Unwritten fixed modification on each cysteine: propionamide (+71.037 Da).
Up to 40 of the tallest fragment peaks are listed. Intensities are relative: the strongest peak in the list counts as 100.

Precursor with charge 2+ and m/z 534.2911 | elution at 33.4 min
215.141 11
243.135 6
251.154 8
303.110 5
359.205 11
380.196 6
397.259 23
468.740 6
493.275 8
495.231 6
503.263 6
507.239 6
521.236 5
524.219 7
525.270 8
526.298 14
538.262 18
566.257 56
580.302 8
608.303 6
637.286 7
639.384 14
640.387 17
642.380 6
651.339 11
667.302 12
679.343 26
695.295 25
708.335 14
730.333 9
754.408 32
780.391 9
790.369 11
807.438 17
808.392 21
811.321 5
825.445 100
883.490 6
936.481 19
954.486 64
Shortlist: {"IEADLEHLK": 0.99}
Calculated monoisotopic mass: 1066.5659 Da
Error: +1.7 ppm
Matched intensity: 56%
Species: Homo sapiens
Precursor neutral mass: 1066.568 Da
Stretches of unproven order: L8-K9
Ions assigned:
- y3, 397.26
- y4, 526.30
- y5, 639.38
- y6, 754.41
- y7, 825.45
- y8, 954.49
- b2, 243.14
- b7, 808.39
- y7-H2O, 807.44
- y8-H2O, 936.48
- y8-H2O²⁺, 468.74
- b7-H2O, 790.37
- a2, 215.14
- a7, 780.39
- internal-LEH, 380.20
- internal-LEHL, 493.28

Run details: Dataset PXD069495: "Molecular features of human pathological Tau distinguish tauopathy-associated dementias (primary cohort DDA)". The sample derives from Homo sapiens. Recorded for this sample: material: cerebral cortex; clinical group: chronic traumatic encephalopathy; extract: sarkosyl-insoluble fraction. Enzyme: trypsin. Analysis was carried out on timsTOF Pro.